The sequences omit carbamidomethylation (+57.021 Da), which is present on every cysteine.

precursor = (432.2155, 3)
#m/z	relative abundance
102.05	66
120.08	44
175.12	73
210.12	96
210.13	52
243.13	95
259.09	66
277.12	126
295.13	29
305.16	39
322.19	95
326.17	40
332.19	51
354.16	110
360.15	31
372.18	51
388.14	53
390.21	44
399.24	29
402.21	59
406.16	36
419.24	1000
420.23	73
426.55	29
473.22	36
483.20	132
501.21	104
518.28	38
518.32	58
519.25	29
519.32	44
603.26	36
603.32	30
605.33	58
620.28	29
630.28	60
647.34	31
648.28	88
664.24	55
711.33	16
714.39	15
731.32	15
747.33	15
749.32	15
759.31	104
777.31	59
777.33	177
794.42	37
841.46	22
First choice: EELEFEVPFR
Probability correct: 99%
PTMs: none
Theoretical neutral mass: 1293.6241 Da
Mass error: +0.4 ppm
Share of listed intensity explained: 76%
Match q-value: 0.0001
Protein: FACT complex subunit SPT16 (SUPT16H, Q9Y5B9)
Location: 793-802
Organism: Homo sapiens
Fragment annotation: 175.12 -> y1 | 322.19 -> y2 | 419.24 -> y3 | 210.12 -> y3++ | 518.32 -> y4 | 647.34 -> y5 | 794.42 -> y6 | 259.09 -> b2 | 372.18 -> b3 | 501.21 -> b4 | 648.28 -> b5 | 777.33 -> b6 | 305.16 -> y2-NH3 | 402.21 -> y3-NH3 | 354.16 -> b3-H2O | 483.20 -> b4-H2O | 630.28 -> b5-H2O | 759.31 -> b6-H2O | 102.05 -> a1 | 473.22 -> a4 | 243.13 -> int(EL) | 277.12 -> int(EF) | 326.17 -> int(EVP) | 519.25 -> int(ELEF) | 120.08 -> imm. F

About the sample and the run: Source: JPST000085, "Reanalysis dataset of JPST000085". Sample species: Homo sapiens. Deep single-shot proteome profiling of a human induced pluripotent stem cell line using a two-meter monolithic silica C18 capillary column without prefractionation. There are no experimental groups; runs appear to be repeated analyses of three samples. Sample details: strain: 585A1 induced pluripotent stem cell line; material: cells. Cleaved with trypsin. Note that the instrument was TripleTOF 5600.